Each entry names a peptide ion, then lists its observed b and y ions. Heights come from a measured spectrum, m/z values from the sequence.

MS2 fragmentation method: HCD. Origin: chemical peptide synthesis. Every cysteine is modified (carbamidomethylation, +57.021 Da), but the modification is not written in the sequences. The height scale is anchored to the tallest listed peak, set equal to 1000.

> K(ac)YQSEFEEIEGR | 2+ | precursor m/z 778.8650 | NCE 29
-----
175.119,40 <y1+>
232.140,200 <y2+>
334.176,510 <b2+>
361.183,220 <y3+>
462.235,330 <b3+>
474.267,160 <y4+>
549.267,50 <b4+>
612.281,20 <y10++>
678.309,40 <b5+>
693.812,20 <y11++>
732.352,200 <y6+>
825.378,20 <b6+>
879.421,470 <y7+>
1008.463,260 <y8+>
1083.463,30 <b8+>
1095.495,1000 <y9+>
1223.554,880 <y10+>
1386.617,250 <y11+>
-----

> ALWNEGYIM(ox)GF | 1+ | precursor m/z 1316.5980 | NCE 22
-----
370.143,190 <y3+>
371.208,20 <b3+>
483.227,220 <y4+>
485.251,40 <b4+>
614.293,170 <b5+>
646.291,170 <y5+>
671.315,110 <b6+>
703.312,380 <y6+>
832.355,300 <y7+>
834.378,780 <b7+>
946.398,460 <y8+>
947.462,1000 <b8+>
1094.498,840 <b9+>
1132.477,540 <y9+>
1151.519,320 <b10+>
-----

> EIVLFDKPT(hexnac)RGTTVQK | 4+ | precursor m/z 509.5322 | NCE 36
-----
147.113,1000 <y1+>
243.134,480 <b2+>
275.171,540 <y2+>
342.202,50 <b3+>
374.240,140 <y3+>
440.249,160 <y10+++>
475.287,60 <y4+>
527.614,280 <y12+++>
565.309,490 <y13+++>
595.822,290 <y9++>
598.332,90 <y14+++>
659.870,280 <y10++>
717.382,410 <b6+>
790.918,380 <y12++>
1190.638,150 <y9+>
-----